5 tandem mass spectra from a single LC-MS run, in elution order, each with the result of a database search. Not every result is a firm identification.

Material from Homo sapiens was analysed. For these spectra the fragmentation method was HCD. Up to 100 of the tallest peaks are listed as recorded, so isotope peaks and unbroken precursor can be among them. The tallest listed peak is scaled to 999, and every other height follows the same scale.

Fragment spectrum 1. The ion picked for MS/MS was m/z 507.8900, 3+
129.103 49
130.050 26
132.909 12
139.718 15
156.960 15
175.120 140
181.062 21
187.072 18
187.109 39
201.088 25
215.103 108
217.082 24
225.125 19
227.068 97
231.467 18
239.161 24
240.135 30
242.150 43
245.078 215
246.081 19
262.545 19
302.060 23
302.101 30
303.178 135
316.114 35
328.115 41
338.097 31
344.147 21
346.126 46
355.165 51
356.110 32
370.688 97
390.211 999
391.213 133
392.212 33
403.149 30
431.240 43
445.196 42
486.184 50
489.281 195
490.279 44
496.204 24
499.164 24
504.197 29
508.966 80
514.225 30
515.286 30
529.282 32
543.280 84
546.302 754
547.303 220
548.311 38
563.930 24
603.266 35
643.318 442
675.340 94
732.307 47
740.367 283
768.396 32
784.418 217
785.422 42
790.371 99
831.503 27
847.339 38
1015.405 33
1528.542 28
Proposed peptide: VDETSAEDEGVSQR (prob. 90%)
Mods: none
Identified fragments: 175.120 y1; 187.072 internal EG; 187.109 a2; 201.088 internal AE; 215.103 b2; 217.082 internal DE-CO; 227.068 internal DE-H2O; 245.078 internal DE; 246.081 internal DE+i; 302.101 internal DEG; 303.178 y2; 316.114 internal AED; 328.115 internal DET-H2O; 344.147 b3; 346.126 internal DET; 390.211 y3; 391.213 y3+i; 403.149 internal SAED; 445.196 b4; 489.281 y4; 546.302 y5; 547.303 y5+i; 548.311 y5+2i; 603.266 b6; 675.340 y6; 732.307 b7; 790.371 y7; 847.339 b8

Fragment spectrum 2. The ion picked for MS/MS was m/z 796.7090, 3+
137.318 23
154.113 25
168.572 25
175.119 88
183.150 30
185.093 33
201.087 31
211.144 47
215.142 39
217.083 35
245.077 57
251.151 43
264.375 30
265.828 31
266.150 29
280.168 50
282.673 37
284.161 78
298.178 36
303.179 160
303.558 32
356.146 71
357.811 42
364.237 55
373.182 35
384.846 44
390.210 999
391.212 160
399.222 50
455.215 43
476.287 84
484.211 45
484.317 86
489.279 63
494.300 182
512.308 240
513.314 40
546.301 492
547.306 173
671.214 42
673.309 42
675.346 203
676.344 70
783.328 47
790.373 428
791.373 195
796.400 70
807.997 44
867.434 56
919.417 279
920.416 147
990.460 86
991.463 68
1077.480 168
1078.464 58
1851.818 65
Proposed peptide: LTSPLPEEVDETSAEDEGVSQR (prob. 99%)
Mods: none
Identified fragments: 175.119 y1; 183.150 internal PL-CO; 185.093 internal SP; 201.087 internal AE; 211.144 internal PL; 215.142 b2; 217.083 internal DE-CO; 245.077 internal DE; 280.168 internal SPL-H2O; 284.161 b3-H2O; 298.178 internal SPL; 303.179 y2; 356.146 internal PEE; 373.182 y3-NH3; 390.210 y3; 391.212 y3+i; 399.222 b4; 455.215 internal PEEV; 484.317 a5; 489.279 y4; 494.300 b5-H2O; 512.308 b5; 513.314 b5+i; 546.301 y5; 547.306 y5+i; 675.346 y6; 676.344 y6+i; 790.373 y7; 791.373 y7+i; 867.434 b8; 919.417 y8; 920.416 y8+i; 990.460 y9; 991.463 y9+i; 1077.480 y10

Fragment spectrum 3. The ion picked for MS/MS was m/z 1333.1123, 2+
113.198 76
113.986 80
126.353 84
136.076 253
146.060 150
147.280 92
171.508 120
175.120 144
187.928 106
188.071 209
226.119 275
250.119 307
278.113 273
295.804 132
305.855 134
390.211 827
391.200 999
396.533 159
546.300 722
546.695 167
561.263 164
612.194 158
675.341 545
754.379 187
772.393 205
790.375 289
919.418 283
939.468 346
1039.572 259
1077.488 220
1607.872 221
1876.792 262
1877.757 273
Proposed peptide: NYLTSPLPEEVDETSAEDEGVSQR (prob. 90%)
Mods: none
Identified fragments: 136.076 immonium Y; 175.120 y1; 250.119 a2; 278.113 b2; 390.211 y3; 391.200 b3; 546.300 y5; 561.263 b5-H2O; 675.341 y6; 772.393 b7-NH3; 790.375 y7; 919.418 y8; 1077.488 y10; 1876.792 y17

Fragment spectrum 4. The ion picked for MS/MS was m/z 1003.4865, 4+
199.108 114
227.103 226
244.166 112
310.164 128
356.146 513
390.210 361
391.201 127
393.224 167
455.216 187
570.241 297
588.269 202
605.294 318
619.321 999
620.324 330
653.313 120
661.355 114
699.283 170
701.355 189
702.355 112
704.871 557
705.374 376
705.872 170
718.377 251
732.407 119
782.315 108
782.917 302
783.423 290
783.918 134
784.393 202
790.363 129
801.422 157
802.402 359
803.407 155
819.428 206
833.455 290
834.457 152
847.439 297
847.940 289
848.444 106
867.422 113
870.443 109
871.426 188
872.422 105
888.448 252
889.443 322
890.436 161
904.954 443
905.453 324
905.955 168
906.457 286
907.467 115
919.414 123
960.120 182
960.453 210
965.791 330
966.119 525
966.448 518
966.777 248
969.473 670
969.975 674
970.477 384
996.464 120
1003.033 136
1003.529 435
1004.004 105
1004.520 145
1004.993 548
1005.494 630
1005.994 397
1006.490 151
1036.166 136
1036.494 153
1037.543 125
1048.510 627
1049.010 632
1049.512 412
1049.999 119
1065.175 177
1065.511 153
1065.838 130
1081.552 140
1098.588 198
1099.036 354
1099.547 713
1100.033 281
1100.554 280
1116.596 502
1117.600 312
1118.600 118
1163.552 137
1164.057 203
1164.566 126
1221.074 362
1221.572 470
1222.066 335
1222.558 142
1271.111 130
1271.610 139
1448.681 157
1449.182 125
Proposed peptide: VLDNYLTSPLPEEVDETSAEDEGVSQ[+0.9840]RKFLDGNELT (prob. 45%) / VLDNYLTSPLPEEVDETSAEDEGVSQRKFLDGN[+0.9840]ELT (prob. 45%)
Positional isomers that this scan does not fully resolve.
Identified fragments for the leading candidate: 199.108 internal PE-CO; 227.103 internal PE; 356.146 internal PEE; 391.201 internal NYL; 455.216 internal PEEV; 588.269 b5-NH3; 605.294 b5; 661.355 y11^2; 701.355 b6-NH3; 702.355 b6-NH3+i; 704.871 y12^2; 705.374 y12^2+i; 705.872 y12^2+2i; 718.377 b6; 782.917 y14^2; 783.423 y14^2+i; 783.918 y14^2+2i; 801.422 b7-H2O; 802.402 b7-NH3; 803.407 b7-NH3+i; 819.428 b7; 847.439 y15^2; 847.940 y15^2+i; 848.444 y15^2+2i; 888.448 b8-H2O; 889.443 b8-NH3; 890.436 y8-H2O; 904.954 y16^2; 905.453 y16^2+i; 905.955 y16^2+2i; 906.457 y16^2+3i; 965.791 y26^3; 966.119 y26^3+i; 966.448 y26^3+2i; 966.777 y26^3+3i; 969.473 y17^2; 969.975 y17^2+i; 970.477 y17^2+2i; 996.464 y18-NH3^2; 1048.510 y19^2; 1049.010 y19^2+i; 1049.512 y19^2+2i; 1098.588 b10-H2O; 1099.036 y20^2; 1099.547 b10-NH3; 1100.554 b10-NH3+i; 1116.596 b10; 1117.600 b10+i; 1118.600 b10+2i; 1163.552 y21^2; 1164.057 y21^2+i; 1164.566 y21^2+2i; 1221.074 y22^2; 1221.572 y22^2+i; 1222.066 y22^2+2i; 1222.558 y22^2+3i

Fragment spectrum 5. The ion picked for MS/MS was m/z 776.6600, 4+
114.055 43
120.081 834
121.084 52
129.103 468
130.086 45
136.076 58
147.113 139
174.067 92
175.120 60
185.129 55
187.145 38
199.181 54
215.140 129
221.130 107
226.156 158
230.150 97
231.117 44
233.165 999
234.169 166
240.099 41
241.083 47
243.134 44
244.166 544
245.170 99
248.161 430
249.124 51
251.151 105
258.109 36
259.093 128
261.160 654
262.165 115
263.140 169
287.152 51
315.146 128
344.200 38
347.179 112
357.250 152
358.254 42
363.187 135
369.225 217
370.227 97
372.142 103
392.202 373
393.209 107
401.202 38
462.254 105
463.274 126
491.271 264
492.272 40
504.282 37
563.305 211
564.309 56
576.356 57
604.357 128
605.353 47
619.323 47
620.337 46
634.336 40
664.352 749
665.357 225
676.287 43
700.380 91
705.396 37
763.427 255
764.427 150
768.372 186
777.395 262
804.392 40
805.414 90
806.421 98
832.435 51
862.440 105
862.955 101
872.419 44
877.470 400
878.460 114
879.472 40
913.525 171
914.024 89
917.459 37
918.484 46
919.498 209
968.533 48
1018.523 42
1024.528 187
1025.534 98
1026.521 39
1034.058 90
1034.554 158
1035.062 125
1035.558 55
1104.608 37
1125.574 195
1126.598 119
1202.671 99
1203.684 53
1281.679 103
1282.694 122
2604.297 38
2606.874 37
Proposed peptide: C[+57.0215]PFSQRLFM[+15.9949]VLWLKGVTFNVTTVDTK (prob. 95%)
Mods: carbamidomethylation on C1 and oxidation on M9
Identified fragments: 120.081 immonium F; 121.084 immonium F+i; 129.103 y1-H2O; 130.086 y1-NH3; 147.113 y1; 230.150 y2-H2O; 248.161 y2; 363.187 y3; 462.254 y4; 563.305 y5; 564.309 y5+i; 664.352 y6; 665.357 y6+i; 705.396 y13^2; 763.427 y7; 764.427 y7+i; 872.419 b7-NH3; 877.470 y8; 1024.528 y9; 1025.534 y9+i; 1034.554 y18^2; 1035.062 y18^2+i; 1035.558 y18^2+2i; 1125.574 y10; 1281.679 y12